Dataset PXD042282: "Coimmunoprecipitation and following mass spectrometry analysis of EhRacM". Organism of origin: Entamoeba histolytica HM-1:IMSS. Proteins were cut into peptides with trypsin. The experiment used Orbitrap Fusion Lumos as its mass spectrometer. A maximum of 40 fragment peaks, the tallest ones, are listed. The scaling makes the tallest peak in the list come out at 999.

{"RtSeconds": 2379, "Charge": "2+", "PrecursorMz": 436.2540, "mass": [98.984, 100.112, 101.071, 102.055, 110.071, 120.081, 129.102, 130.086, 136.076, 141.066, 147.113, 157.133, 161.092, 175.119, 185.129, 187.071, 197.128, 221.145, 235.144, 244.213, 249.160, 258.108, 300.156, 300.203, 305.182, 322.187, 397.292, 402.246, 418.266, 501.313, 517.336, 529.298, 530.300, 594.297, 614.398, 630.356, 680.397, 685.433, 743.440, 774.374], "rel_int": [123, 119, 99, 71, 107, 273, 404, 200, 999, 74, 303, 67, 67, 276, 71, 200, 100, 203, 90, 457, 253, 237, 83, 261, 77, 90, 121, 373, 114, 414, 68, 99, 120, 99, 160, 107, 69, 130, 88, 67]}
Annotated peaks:
ion	m/z
y1 +R	175.119
y4 +GVA	402.246
y5 +V	501.313
y6 +L	614.398
y7 +A	685.433
b2 +AD	187.071
b3 +A	258.108
internal DAL	300.156
Call: ADALVGVAR
Match probability: 99%
Modifications: none | Elemental formula: C37H66N12O12 | Monoisotopic mass: 870.4923 Da | Precursor error: +1.3 ppm | Intensity explained: 26% | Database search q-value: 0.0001 | Protein's organism: Entamoeba histolytica | Observed mass: 870.493 Da | Order taken from the database: A1-D2, G6-A8